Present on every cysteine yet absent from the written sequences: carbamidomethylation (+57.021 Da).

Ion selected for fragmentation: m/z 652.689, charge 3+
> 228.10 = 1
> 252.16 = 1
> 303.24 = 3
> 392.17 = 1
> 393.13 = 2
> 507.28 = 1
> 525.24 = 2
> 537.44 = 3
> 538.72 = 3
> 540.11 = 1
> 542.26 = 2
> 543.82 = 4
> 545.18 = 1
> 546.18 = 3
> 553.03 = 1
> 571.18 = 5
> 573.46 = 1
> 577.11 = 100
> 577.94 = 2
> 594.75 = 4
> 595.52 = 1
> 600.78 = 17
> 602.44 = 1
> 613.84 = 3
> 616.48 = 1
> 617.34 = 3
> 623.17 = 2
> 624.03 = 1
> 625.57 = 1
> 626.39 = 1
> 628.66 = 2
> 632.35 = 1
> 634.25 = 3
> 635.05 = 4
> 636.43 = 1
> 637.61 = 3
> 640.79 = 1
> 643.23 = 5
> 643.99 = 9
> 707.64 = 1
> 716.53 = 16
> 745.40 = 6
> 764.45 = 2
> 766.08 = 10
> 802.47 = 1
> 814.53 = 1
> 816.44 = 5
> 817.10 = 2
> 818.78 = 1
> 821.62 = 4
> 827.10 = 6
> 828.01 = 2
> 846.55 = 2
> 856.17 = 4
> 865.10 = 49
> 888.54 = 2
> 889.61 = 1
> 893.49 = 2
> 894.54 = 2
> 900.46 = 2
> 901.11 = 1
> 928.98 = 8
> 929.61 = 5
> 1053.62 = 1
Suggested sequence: VGAPTVEGATVTATVNKQGR
Certainty: near certain
Modifications: none | Formula: C82H142N26O29 | Explained intensity: 61% | Backbone bonds with an ion: 7 of 19 | Protein: Large ribosomal subunit protein bL21 (rplU, A6QHI9) | Taxon: Staphylococcus aureus | Residues whose order the peaks leave open: E7-T10, V11-R20
Marked peaks: y10(2+) at 537.44 | y14(2+) at 716.53 | y15(2+) at 766.08 | y16(2+) at 816.44 | y17(2+) at 865.10 | y17(3+) at 577.11 | y18(3+) at 600.78 | y19(2+) at 928.98

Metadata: Sample from Staphylococcus aureus subsp. aureus str. Newman. Experimental condition: strain: Newman; material: cells; medium: chemically defined medium without methionine; treatment: methionine addition after methionine deprivation; dose: 10 mM methionine; time: 240 min after methionine addition; method: Orbitrap Elite, label-free. Proteins were cut into peptides with trypsin. Precursors were fragmented using CID. MS2 resolution: low (0.5 m/z tolerance).